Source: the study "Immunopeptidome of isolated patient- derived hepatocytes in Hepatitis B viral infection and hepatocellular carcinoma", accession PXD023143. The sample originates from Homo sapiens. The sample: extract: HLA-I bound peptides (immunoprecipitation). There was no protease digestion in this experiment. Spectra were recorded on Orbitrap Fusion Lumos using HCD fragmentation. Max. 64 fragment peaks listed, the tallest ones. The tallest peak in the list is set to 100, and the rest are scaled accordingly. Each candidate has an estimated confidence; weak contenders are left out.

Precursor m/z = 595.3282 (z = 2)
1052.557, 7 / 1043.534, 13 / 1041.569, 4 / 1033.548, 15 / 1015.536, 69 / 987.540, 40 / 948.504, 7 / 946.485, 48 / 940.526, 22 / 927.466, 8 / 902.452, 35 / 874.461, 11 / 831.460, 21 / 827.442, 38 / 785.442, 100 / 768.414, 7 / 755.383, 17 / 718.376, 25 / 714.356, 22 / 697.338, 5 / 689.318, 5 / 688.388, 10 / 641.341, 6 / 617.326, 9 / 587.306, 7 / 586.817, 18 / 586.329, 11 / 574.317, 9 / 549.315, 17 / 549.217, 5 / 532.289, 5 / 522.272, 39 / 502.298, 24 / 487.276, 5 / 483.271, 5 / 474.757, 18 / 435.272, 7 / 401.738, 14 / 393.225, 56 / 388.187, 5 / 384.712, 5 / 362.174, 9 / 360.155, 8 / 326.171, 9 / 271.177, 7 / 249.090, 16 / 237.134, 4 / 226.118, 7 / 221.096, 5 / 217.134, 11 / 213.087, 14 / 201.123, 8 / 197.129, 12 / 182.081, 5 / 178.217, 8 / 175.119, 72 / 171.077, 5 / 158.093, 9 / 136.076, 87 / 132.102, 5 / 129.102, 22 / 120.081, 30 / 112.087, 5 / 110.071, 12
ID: [-17.0265]-QLYPRNFLR, probability 99%
Molecular formula: C56H84N16O13 | Theoretical neutral mass: 1188.6404 Da | Intensity explained: 57% | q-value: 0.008 | Protein: Large ribosomal subunit protein mL41 (MRPL41, Q8IXM3) | Protein's organism: Homo sapiens | Neutral mass: 1188.642 Da
Matched peaks: y(6)-NH3 at 785.442 | Imm-Y at 136.076 | y(1) at 175.119 | b(8) at 1015.536 | y(6)-NH3++ at 393.225 | a(8) at 987.540 | b(7) at 902.452 | Imm-F at 120.081 | y(7)-NH3++ at 474.757 | parent-NH3++ at 586.817 | b(6) at 755.383 | y(4) at 549.315 | y(6)++ at 401.738 | a(2) at 197.129 | a(7) at 874.461 | y(5)-NH3 at 688.388 | y(1)-NH3 at 158.093 | y(7)-NH3 at 948.504 | y(2)-NH3 at 271.177 | y(3) at 435.272 | b(5) at 641.341 | b(3) at 388.187 | y(7)++ at 483.271 | y(4)-NH3 at 532.289 | Imm-R-NH3 at 112.087